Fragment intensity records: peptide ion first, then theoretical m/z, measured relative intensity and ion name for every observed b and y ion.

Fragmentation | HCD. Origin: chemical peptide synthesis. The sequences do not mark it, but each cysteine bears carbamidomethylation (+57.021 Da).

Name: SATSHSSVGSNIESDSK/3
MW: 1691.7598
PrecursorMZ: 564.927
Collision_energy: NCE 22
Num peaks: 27
147.113 16 y1
159.076 41 b2
234.145 27 y2
339.669 27 y6^2
349.172 8 y3
379.177 17 b8^2
396.690 22 y7^2
407.688 10 b9^2
436.204 56 y4
440.206 22 y8^2
451.204 19 b10^2
468.717 37 y9^2
508.226 94 b11^2
518.251 12 y10^2
561.767 17 y11^2
564.768 999 b12^2
605.283 15 y12^2
629.289 19 b13^2
658.279 41 b7
678.330 85 y6
757.348 39 b8
767.853 101 y15^2
792.373 36 y7
814.369 24 b9
901.401 18 b10
936.427 40 y9
1015.444 51 b11

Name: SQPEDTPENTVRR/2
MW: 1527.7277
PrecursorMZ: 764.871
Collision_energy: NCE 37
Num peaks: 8
175.119 347 y1
216.098 324 b2
436.241 176 y7^2
486.765 939 y8^2
544.278 211 y9^2
657.326 999 y11^2
871.474 89 y7
1313.644 109 y11

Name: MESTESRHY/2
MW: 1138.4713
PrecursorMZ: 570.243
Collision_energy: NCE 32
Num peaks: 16
182.081 37 y1
261.090 406 b2
319.140 58 y2
348.122 64 b3
396.685 53 y6^2
440.201 202 y7^2
475.241 21 y3
479.706 49 b8^2
504.723 135 y8^2
562.273 271 y4
691.316 195 y5
792.363 245 y6
821.346 89 b7
879.396 999 y7
958.405 43 b8
1008.438 340 y8

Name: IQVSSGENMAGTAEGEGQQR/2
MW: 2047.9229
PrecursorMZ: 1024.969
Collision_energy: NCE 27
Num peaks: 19
242.150 860 b2
341.218 306 b3
488.258 339 y4
674.322 401 y6
803.364 421 y7
854.863 116 y17^2
874.401 385 y8
904.397 249 y18^2
946.430 167 b9
975.449 256 y9
1017.467 220 b10
1032.470 999 y10
1103.508 843 y11
1234.548 214 y12
1348.591 385 y13
1534.655 312 y15
1621.687 423 y16
1708.719 608 y17
1807.787 211 y18

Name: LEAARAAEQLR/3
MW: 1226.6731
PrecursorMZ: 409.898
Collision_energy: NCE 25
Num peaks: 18
175.119 11 y1
243.134 80 b2
288.203 3 y2
306.677 1 b6^2
314.171 3 b3
406.717 1 b8^2
416.262 13 y3
422.243 6 y7^2
457.762 49 y8^2
493.281 999 y9^2
527.288 1 b10^2
545.304 11 y4
557.802 675 y10^2
612.346 1 b6
616.341 5 y5
683.383 1 b7
687.378 8 y6
940.485 3 b9

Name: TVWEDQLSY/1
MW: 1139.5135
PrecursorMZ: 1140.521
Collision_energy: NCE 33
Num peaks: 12
182.081 157 y1
201.123 898 b2
269.113 346 y2
382.197 89 y3
387.203 999 b3
516.245 773 b4
631.272 416 b5
754.325 14 y6
759.331 316 b6
872.415 172 b7
940.405 9 y7
959.447 26 b8

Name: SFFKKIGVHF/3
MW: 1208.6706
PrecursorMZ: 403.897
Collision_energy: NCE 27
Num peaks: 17
166.086 286 y1
235.108 183 b2
286.663 21 y5^2
303.145 250 y2
350.711 29 y6^2
376.229 26 b6^2
382.176 19 b3
402.214 23 y3
414.758 311 y7^2
459.235 318 y4
488.292 999 y8^2
522.803 180 b9^2
561.827 280 y9^2
572.319 198 y5
638.366 46 b5
700.414 397 y6
828.509 98 y7

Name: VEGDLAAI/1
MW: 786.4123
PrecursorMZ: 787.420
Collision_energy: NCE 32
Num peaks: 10
132.102 68 y1
203.139 161 y2
229.118 918 b2
274.176 60 y3
286.140 766 b3
387.260 19 y4
401.167 999 b4
514.251 156 b5
585.288 302 b6
656.325 108 b7

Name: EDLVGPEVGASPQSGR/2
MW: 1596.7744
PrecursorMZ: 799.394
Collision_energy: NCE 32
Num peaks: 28
175.119 23 y1
232.140 25 y2
245.077 374 b2
319.172 29 y3
358.161 435 b3
447.231 8 y4
457.229 42 b4
514.251 27 b5
542.773 145 y11^2
544.284 215 y5
571.283 58 y12^2
611.304 11 b6
620.818 28 y13^2
631.316 186 y6
677.360 12 y14^2
702.353 109 y7
734.873 6 y15^2
740.346 24 b7
759.374 786 y8
839.415 15 b8
858.443 266 y9
967.473 6 b10
987.485 63 y10
1054.505 7 b11
1084.538 420 y11
1141.560 999 y12
1240.628 86 y13
1353.712 6 y14